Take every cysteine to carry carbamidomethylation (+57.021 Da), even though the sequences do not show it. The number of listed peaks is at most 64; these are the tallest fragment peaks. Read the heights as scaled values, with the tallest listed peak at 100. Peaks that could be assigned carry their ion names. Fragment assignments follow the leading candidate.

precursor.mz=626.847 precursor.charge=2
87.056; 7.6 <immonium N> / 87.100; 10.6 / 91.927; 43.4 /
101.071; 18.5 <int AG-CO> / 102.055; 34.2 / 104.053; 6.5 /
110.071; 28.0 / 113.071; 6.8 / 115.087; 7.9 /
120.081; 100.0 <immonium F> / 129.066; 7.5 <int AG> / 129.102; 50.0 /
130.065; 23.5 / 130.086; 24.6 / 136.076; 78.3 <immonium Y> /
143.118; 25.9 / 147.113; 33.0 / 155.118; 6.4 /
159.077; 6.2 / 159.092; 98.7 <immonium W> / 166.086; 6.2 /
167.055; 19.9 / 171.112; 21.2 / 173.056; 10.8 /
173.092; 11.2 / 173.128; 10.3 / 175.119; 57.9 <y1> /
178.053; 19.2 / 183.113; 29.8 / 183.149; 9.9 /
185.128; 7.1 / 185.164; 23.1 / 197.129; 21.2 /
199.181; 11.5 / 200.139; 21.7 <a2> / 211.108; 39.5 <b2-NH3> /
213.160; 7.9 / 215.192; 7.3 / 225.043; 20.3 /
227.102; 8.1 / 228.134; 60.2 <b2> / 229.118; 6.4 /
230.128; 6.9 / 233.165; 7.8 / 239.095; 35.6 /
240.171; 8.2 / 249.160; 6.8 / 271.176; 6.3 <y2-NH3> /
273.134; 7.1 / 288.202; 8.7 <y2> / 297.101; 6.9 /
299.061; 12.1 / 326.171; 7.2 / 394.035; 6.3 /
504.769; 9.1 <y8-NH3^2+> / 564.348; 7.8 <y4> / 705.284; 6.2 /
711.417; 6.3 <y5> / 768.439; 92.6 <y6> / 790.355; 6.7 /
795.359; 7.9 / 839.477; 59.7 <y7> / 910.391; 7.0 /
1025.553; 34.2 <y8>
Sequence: LNWAGFYILR - 0.99
Modified residues: none; Molecular formula: C62H89N15O13; Calculated mass: 1251.6764 Da; Share of listed intensity explained: 51%; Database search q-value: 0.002; Species: Tepidimicrobium xylanilyticum; Measured neutral mass: 1251.679 Da; Order taken from the database: L1-N2, Y7-I8

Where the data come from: Experimental condition: organism: SEM1b microbial consortium (Ruminiclostridium thermocellum, Coprothermobacter proteolyticus, Methanothermobacter thermautotrophicus and others); material: cells from culture; medium: spruce cellulose medium; time: 13 h. Proteins were digested with trypsin. For these measurements the instrument was Q Exactive and fragmentation was done by HCD.